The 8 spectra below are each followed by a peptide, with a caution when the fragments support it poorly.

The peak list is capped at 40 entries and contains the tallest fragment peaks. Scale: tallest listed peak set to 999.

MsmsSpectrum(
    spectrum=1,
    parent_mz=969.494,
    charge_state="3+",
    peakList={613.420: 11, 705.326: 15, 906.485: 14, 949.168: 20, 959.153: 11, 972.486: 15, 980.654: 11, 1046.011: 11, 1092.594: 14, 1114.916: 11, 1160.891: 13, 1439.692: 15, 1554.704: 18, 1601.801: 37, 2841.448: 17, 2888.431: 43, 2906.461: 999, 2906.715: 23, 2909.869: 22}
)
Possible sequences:
1) ILVLVSHSQDFLN[Deamidated]GVC[Carbamidomethyl]TNIIHM[Oxidation]HNK (low)
Peaks accounted for:
  1439.692 y12
  1554.704 y13
  1092.594 b10
  2906.461 precursor

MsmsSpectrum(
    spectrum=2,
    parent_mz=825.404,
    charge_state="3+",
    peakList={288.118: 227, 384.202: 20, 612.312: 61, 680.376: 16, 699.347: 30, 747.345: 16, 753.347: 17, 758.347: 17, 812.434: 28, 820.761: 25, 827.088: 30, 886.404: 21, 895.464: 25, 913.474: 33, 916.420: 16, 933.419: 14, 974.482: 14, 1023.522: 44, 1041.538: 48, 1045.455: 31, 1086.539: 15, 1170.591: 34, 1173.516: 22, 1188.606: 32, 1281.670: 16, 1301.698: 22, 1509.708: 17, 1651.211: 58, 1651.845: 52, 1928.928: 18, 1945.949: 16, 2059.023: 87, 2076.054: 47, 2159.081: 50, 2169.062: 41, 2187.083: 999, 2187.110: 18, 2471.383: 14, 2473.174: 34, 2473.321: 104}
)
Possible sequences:
1) FHVDISLTQFIQEYSHLQPGD (very high)
Peaks accounted for:
  288.118 y3
  753.347 y7
  916.420 y8
  1045.455 y9
  1173.516 y10
  384.202 b3
  612.312 b5
  699.347 b6
  812.434 b7
  913.474 b8
  1041.538 b9
  1188.606 b10
  1301.698 b11
  1945.949 b16
  2059.023 b17
  2187.083 b18
  1086.539 y19-H2O 2+
  895.464 b8-H2O
  1023.522 b9-H2O
  1170.591 b10-H2O
  1928.928 b16-NH3
  2169.062 b18-H2O
  2159.081 a18

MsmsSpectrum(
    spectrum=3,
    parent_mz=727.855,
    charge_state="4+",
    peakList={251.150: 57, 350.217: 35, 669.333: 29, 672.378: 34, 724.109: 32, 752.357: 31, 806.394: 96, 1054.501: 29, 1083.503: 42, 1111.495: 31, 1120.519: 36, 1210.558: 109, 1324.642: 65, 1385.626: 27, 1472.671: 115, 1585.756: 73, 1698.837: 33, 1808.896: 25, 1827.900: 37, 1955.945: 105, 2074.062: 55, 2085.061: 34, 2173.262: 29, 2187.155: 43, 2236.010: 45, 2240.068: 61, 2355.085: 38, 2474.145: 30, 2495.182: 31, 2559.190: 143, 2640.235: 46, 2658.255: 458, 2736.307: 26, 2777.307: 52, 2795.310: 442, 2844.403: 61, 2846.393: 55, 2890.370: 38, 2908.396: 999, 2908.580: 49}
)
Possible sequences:
1) LHVGFDHFEQLLSGAHWM[Oxidation]DQHFLK (high)
Peaks accounted for:
  672.378 y5
  1120.519 y8
  1385.626 y11
  1472.671 y12
  1585.756 y13
  1698.837 y14
  1955.945 y16
  2240.068 y18
  2355.085 y19
  2559.190 y21
  2658.255 y22
  2795.310 y23
  251.150 b2
  350.217 b3
  669.333 b6
  806.394 b7
  1210.558 b10
  1808.896 y15-H2O
  2495.182 y21-CH4SO
  2640.235 y22-H2O
  2777.307 y23-H2O
  2908.396 precursor

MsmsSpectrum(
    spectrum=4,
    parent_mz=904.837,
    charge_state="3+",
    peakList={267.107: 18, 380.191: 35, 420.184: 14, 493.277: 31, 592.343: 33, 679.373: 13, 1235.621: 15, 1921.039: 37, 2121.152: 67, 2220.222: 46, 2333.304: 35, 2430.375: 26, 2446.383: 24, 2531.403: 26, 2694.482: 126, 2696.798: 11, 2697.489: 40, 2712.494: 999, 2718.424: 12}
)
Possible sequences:
1) EHLLVSIPLLISHLEAESIVVHTY (high)
Peaks accounted for:
  420.184 y3
  1921.039 y17
  2121.152 y19
  2220.222 y20
  2333.304 y21
  2446.383 y22
  267.107 b2
  380.191 b3
  493.277 b4
  592.343 b5
  679.373 b6
  2430.375 b22
  2531.403 b23
  2712.494 precursor

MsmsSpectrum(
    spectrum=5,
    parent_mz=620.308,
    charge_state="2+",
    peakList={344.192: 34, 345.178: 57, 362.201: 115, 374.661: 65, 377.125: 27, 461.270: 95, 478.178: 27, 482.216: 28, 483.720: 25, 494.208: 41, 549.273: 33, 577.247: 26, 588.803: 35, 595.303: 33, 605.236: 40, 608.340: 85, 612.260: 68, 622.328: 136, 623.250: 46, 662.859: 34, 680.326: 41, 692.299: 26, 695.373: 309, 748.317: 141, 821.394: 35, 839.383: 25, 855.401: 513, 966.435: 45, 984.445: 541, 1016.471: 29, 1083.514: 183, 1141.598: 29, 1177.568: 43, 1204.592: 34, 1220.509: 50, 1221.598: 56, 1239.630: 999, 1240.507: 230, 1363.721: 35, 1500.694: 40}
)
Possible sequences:
1) GVVEC[Carbamidomethyl]SFVQSK (very high)
Peaks accounted for:
  362.201 y3
  461.270 y4
  608.340 y5
  695.373 y6
  855.401 y7
  984.445 y8
  1083.514 y9
  344.192 y3-H2O
  345.178 y3-NH3
  966.435 y8-H2O
  483.720 y8-H2O 2+
  494.208 C[Carbamidomethyl]SFV internal

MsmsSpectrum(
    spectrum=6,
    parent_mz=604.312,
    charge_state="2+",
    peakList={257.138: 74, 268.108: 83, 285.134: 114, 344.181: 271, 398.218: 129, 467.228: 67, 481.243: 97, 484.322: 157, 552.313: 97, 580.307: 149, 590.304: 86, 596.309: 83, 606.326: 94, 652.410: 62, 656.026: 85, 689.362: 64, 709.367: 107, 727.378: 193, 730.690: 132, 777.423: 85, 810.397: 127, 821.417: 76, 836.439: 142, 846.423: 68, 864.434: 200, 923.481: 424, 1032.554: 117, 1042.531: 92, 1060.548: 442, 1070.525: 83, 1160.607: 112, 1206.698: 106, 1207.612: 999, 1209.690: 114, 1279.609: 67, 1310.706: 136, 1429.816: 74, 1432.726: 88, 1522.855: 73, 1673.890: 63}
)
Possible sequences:
1) FHLDLTHPVE (very high)
Peaks accounted for:
  344.181 y3
  481.243 y4
  810.397 y7
  923.481 y8
  285.134 b2
  398.218 b3
  727.378 b6
  864.434 b7
  1060.548 b9
  709.367 b6-H2O
  846.423 b7-H2O
  257.138 a2
  836.439 a7
  1032.554 a9
  1207.612 precursor

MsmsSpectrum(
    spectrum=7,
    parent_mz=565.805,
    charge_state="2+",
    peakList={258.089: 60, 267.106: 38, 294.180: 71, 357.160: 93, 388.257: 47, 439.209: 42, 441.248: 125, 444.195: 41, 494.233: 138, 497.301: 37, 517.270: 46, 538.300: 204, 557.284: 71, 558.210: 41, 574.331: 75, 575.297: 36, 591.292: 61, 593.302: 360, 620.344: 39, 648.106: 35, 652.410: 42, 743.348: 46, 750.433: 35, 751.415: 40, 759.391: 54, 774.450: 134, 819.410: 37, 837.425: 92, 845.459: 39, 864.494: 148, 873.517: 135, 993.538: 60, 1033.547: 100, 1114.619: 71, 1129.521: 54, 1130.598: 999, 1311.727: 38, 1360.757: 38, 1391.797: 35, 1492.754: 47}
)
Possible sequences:
1) HELNVPFFK (very high)
Peaks accounted for:
  294.180 y2
  441.248 y3
  538.300 y4
  751.415 y6
  864.494 y7
  993.538 y8
  267.106 b2
  494.233 b4
  593.302 b5
  837.425 b7
  620.344 y5-NH3
  575.297 b5-H2O
  819.410 b7-H2O
  557.284 precursor-NH3 2+
  1130.598 precursor

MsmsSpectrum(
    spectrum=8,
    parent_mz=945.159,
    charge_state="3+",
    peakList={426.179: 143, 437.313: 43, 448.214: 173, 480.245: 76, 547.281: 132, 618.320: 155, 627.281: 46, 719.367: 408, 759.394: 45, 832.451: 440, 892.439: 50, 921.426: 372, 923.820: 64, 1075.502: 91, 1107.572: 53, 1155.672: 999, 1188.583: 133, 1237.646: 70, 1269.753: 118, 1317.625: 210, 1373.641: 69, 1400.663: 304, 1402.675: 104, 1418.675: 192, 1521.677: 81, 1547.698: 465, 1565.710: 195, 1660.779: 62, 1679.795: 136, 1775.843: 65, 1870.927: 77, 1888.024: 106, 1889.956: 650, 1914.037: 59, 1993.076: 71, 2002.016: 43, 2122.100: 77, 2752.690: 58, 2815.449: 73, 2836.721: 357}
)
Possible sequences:
1) C[Pyro-carbamidomethyl]GPKPPPGFPGLETM[Oxidation]LPLLLTAVSEGR (moderate)
Peaks accounted for:
  448.214 y4
  547.281 y5
  618.320 y6
  719.367 y7
  832.451 y8
  1155.672 y11
  426.179 b4
  921.426 b9
  1075.502 b11
  1188.583 b12
  1317.625 b13
  1418.675 b14
  1565.710 b15
  1775.843 b17
  2002.016 b19
  1400.663 b14-H2O
  1547.698 b15-H2O
  1660.779 b16-H2O
  1870.927 b18-H2O
  923.820 precursor-CH4SO 3+
  437.313 LPLL internal

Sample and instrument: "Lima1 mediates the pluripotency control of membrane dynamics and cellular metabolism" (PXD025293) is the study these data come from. Sample from Mus musculus. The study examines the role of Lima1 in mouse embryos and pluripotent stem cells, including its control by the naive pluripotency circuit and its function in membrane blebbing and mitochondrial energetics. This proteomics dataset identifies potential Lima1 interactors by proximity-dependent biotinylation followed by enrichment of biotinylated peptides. Proximity-biotinylated lysates (1 mg) digested with LysC/trypsin; biotinylated peptides enriched with anti-biotin antibody beads; C18 Stage tips; nanoElute C18 90 min gradient; timsTOF Pro positive mode PASEF. Protein cleavage by trypsin. Mass spectrometer used: timsTOF Pro. Fragment peaks have been charge-reduced to 1+ wherever their charge could be determined.